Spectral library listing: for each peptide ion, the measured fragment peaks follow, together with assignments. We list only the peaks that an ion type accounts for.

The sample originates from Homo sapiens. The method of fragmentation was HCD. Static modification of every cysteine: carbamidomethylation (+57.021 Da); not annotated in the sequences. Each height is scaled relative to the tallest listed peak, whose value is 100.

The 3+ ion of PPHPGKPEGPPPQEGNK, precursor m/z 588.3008
110.07; 100 "imm(H)"
127.09; 31 "internal PG-CO"
129.10; 70 "y1-H2O+"
130.09; 16 "y1-NH3+"
147.11; 32 "y1+"
155.08; 31 "internal PG"
186.12; 13 "internal GK"
195.11; 14 "b2+"
207.12; 6 "internal PH-CO"
226.12; 16 "internal PQ"
227.10; 7 "internal PE"
235.12; 71 "internal PH"
244.13; 10 "y2-NH3+"
283.18; 24 "internal PGK"
318.18; 11 "y3+"
332.17; 18 "b3+"
385.20; 11 "y7++"
433.72; 29 "y8++"
447.22; 7 "y4+"
449.23; 15 "b9++"
497.76; 21 "b10++"
523.60; 23 "y15+++"
546.29; 6 "b11++"
566.29; 5 "internal PGKPEG"
575.28; 16 "y5+"
582.30; 8 "prec-H2O+++"
614.34; 12 "b6+"
658.84; 6 "b13++"
672.33; 31 "y6+"
707.36; 7 "y14-H2O++"
716.37; 74 "y14++"
769.38; 71 "y7+"
866.44; 26 "y8+"
897.46; 7 "b9+"
923.46; 41 "y9+"
1149.56; 25 "y11+"
Estimated confidence: 99%

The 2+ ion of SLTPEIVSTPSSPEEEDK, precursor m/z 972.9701
173.13; 5 "a2+"
199.11; 4 "internal TP"
201.12; 6 "b2+"
227.10; 24 "internal PE"
302.17; 5 "b3+"
328.15; 5 "internal TPE"
340.19; 30 "internal PEI"
439.26; 20 "internal PEIV"
441.24; 5 "internal LTPE"
510.26; 4 "b5-H2O+"
641.36; 5 "b6+"
722.41; 8 "b7-H2O+"
746.33; 19 "y6+"
809.45; 6 "b8-H2O+"
822.38; 4 "y15++"
920.38; 5 "y8+"
1017.44; 100 "y9+"
1118.49; 24 "y10+"
1205.52; 65 "y11+"
1304.59; 43 "y12+"
1417.68; 8 "y13+"
Estimated confidence: 99%

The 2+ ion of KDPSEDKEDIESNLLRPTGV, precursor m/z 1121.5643
185.09; 8 "internal PS"
213.09; 3 "internal DP"
226.12; 8 "b2-H2O+"
244.13; 10 "b2+"
314.13; 6 "internal PSE"
373.21; 11 "y4+"
429.16; 12 "internal DPSE"
529.31; 15 "y5+"
557.26; 19 "b5+"
642.40; 9 "y6+"
672.29; 7 "b6+"
686.30; 6 "internal PSEDKE"
755.48; 7 "y7+"
785.93; 3 "y14++"
843.45; 4 "y15++"
869.53; 5 "y8+"
899.46; 4 "y16-NH3++"
911.42; 3 "b8-H2O+"
929.42; 5 "b8+"
935.47; 3 "b16++"
942.98; 4 "y17-NH3++"
956.55; 14 "y9+"
991.01; 7 "y18-H2O++"
1000.00; 66 "y18++"
1000.50; 100 "y18++ iso1"
1044.46; 6 "b9+"
1057.52; 3 "y19++"
1085.60; 21 "y10+"
1113.06; 15 "prec-NH3++"
1198.68; 16 "y11+"
1313.71; 15 "y12+"
1442.75; 23 "y13+"
1570.84; 14 "y14+"
1685.90; 10 "y15+"
1901.98; 4 "y17+"
1999.02; 5 "y18+"
Estimated confidence: 99%

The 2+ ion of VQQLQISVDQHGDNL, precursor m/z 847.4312
101.07; 33 "imm(Q)"
110.07; 12 "imm(H)"
200.14; 8 "a2+"
211.11; 26 "b2-NH3+"
214.15; 17 "internal QL-CO"
228.13; 100 "b2+"
242.15; 31 "internal QL"
257.12; 20 "internal QQ"
339.17; 13 "b3-NH3+"
356.19; 90 "b3+"
370.21; 31 "internal QQL"
441.28; 6 "a4+"
452.25; 6 "b4-NH3+"
469.28; 28 "b4+"
498.27; 5 "internal QQLQ"
555.25; 37 "y5+"
580.31; 8 "b5-NH3+"
597.34; 13 "b5+"
665.30; 10 "y6-H2O+"
666.28; 12 "y6-NH3+"
683.31; 14 "y6+"
710.42; 7 "b6+"
724.86; 10 "b13++"
788.89; 6 "y14-H2O++"
798.34; 31 "y7+"
897.41; 15 "y8+"
966.43; 11 "y9-H2O+"
967.42; 16 "y9-NH3+"
984.44; 88 "y9+"
1080.50; 7 "y10-NH3+"
1097.52; 44 "y10+"
1207.57; 12 "y11-H2O+"
1208.56; 33 "y11-NH3+"
1225.58; 24 "y11+"
1321.64; 5 "y12-NH3+"
1338.67; 29 "y12+"
1449.70; 16 "y13-NH3+"
1466.73; 11 "y13+"
Estimated confidence: 99%

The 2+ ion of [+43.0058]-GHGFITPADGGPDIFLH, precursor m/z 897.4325
195.09; 11 "internal HG"
210.10; 12 "a2+"
238.09; 48 "b2+"
269.16; 28 "y2+"
295.11; 70 "b3+"
414.19; 25 "a4+"
416.23; 20 "y3+"
442.18; 98 "b4+"
527.27; 14 "a5+"
529.31; 13 "y4+"
555.27; 65 "b5+"
638.30; 55 "b6-H2O+"
656.31; 29 "b6+"
741.39; 8 "y6+"
798.41; 8 "y7+"
847.42; 13 "y16++"
855.43; 33 "y8+"
888.42; 12 "prec-H2O++"
888.93; 16 "prec-NH3++"
939.43; 12 "b9+"
970.46; 10 "y9+"
1041.50; 7 "y10+"
1053.47; 7 "b11+"
1138.55; 100 "y11+"
1239.60; 59 "y12+"
1265.55; 15 "b13+"
1352.68; 26 "y13+"
1378.64; 9 "b14+"
1499.74; 11 "y14+"
1525.70; 9 "b15+"
1556.77; 19 "y15+"
1638.79; 10 "b16+"
Estimated confidence: 99%

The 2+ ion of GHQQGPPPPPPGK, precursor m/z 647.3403
101.07; 13 "imm(Q)"
110.07; 14 "imm(H)"
127.09; 19 "internal GP-CO"
129.10; 22 "y1-H2O+"
155.08; 23 "internal GP"
167.09; 17 "a2+"
195.09; 100 "b2+"
301.19; 47 "y3+"
306.12; 12 "b3-NH3+"
323.15; 48 "b3+"
351.67; 13 "b7++"
398.24; 84 "y4+"
400.20; 17 "b8++"
448.72; 20 "b9++"
495.29; 56 "y5+"
592.35; 77 "y6+"
689.40; 42 "y7+"
702.33; 11 "b7+"
786.45; 13 "y8+"
843.47; 39 "y9+"
896.43; 11 "b9+"
954.51; 15 "y10-NH3+"
971.53; 13 "y10+"
1082.57; 17 "y11-NH3+"
Estimated confidence: 99%